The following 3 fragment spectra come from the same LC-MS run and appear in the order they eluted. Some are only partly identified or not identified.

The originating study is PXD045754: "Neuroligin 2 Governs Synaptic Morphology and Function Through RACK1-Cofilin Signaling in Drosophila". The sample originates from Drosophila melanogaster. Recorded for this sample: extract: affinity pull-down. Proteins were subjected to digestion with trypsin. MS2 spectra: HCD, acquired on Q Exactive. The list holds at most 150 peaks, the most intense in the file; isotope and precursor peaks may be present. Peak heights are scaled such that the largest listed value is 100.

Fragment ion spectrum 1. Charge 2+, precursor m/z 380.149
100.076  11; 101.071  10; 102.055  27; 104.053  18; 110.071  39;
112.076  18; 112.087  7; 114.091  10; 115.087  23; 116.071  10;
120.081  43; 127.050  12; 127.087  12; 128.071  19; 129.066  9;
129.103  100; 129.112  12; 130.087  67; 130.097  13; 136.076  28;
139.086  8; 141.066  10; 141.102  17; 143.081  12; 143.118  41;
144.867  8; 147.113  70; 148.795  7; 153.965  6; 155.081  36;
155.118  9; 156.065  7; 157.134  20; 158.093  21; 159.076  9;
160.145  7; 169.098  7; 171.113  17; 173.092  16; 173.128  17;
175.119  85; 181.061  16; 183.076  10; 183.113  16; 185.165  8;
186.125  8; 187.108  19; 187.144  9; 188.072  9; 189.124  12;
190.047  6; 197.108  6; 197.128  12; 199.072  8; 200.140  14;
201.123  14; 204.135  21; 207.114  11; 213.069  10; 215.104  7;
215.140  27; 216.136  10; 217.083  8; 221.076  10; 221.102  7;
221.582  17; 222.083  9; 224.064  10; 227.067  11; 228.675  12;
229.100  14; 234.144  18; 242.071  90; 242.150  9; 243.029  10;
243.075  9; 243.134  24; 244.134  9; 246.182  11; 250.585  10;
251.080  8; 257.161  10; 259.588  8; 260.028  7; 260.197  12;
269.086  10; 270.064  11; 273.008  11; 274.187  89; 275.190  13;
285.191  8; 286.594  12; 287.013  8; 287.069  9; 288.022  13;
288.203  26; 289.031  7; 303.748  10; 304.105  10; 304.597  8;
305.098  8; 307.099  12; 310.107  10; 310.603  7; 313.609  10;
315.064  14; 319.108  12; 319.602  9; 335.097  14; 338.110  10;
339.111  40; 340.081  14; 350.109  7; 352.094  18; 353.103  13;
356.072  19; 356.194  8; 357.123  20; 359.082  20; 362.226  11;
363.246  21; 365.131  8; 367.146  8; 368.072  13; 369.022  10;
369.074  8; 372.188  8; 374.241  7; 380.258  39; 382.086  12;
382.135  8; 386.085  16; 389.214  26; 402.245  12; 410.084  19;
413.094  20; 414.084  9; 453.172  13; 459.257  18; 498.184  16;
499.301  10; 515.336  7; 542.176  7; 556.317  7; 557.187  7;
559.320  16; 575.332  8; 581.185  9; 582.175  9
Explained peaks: -
Peptide: unidentified

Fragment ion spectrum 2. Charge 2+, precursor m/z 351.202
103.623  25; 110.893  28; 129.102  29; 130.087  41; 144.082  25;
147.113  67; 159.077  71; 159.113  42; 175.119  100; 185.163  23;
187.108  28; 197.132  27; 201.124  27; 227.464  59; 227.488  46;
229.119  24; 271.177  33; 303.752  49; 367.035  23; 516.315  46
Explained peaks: -
Peptide: unknown

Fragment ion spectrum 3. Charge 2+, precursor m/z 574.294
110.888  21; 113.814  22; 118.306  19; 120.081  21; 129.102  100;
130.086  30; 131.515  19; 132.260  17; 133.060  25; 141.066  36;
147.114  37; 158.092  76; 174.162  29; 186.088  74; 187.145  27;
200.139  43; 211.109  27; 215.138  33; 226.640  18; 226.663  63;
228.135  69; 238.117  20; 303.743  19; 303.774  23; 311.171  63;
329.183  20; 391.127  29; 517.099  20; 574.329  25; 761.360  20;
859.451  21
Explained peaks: -
Peptide: unknown